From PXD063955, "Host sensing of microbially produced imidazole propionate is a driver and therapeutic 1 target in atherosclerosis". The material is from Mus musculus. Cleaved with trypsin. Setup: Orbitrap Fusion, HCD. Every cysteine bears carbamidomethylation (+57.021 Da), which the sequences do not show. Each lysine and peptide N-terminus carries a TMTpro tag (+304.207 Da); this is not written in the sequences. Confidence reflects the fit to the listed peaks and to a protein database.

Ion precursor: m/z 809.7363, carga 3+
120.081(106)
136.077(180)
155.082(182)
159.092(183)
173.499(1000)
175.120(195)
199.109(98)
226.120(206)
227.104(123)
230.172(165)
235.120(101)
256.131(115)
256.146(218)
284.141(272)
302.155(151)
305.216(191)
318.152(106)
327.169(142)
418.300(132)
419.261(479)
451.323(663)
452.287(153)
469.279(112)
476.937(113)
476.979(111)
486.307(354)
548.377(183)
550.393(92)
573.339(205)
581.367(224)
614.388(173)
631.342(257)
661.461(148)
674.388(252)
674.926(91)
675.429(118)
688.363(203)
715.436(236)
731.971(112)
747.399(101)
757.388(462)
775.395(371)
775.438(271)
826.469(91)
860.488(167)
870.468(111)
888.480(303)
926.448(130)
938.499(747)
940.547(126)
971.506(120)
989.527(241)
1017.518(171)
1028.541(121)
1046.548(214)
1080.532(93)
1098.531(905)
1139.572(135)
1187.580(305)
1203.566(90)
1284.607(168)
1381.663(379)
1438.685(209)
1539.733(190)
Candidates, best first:
  NPDGSITGPWCYTTSPTLR (secure, 99%)
PTMs: only the fixed ones
Mass error: +0.4 ppm
Explained intensity: 59%
Species: Bos taurus
Fragment matches: 136.077 Imm-Y, 155.082 int. GP, 159.092 Imm-W, 175.120 y1, 199.109 int. PT, 256.131 int. TGP, 256.146 int. PW-CO, 284.141 int. PW, 305.216 cleaved tag, 419.261 b1, 469.279 y4-NH3, 486.307 y4, 573.339 y5, 631.342 b3, 674.388 y6, 688.363 b4, 747.399 a5, 757.388 b5-H2O, 775.395 b5, 775.438 y7, 860.488 a6, 870.468 b6-H2O, 888.480 b6, 938.499 y8, 989.527 b7, 1028.541 b8-H2O, 1046.548 b8, 1098.531 y9, 1284.607 y10, 1381.663 y11, 1438.685 y12, 1539.733 y13